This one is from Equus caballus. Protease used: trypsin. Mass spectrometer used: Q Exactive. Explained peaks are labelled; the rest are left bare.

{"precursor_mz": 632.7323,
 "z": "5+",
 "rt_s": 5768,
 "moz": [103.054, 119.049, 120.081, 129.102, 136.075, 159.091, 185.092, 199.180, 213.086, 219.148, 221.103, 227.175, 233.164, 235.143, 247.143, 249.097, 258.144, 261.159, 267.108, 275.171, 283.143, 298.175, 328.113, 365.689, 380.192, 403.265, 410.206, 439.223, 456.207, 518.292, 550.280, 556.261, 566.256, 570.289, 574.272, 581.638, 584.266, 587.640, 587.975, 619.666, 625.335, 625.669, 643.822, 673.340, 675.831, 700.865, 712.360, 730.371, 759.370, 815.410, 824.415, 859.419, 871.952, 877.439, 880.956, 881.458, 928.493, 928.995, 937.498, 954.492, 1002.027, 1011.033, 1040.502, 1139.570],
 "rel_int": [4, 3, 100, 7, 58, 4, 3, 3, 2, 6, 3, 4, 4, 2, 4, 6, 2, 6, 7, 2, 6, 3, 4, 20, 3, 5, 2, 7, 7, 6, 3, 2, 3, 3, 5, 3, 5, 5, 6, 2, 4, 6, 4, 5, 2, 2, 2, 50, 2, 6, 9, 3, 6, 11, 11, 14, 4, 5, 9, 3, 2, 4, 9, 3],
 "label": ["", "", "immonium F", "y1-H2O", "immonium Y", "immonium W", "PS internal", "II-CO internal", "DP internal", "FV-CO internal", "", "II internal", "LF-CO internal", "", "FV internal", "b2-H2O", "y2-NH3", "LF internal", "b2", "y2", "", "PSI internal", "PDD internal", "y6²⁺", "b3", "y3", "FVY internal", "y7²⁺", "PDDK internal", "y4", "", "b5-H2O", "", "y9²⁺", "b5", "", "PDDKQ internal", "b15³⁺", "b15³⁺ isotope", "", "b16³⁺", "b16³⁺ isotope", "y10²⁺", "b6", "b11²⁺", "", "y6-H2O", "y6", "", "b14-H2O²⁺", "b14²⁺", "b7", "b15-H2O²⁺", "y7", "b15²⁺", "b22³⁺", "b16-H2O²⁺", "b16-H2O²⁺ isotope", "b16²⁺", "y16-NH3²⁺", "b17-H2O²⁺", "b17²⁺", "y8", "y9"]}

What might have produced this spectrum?
EHIGHVWFTKDPSIILFVYFPDDKQK
Confidence: firm
Runners-up: none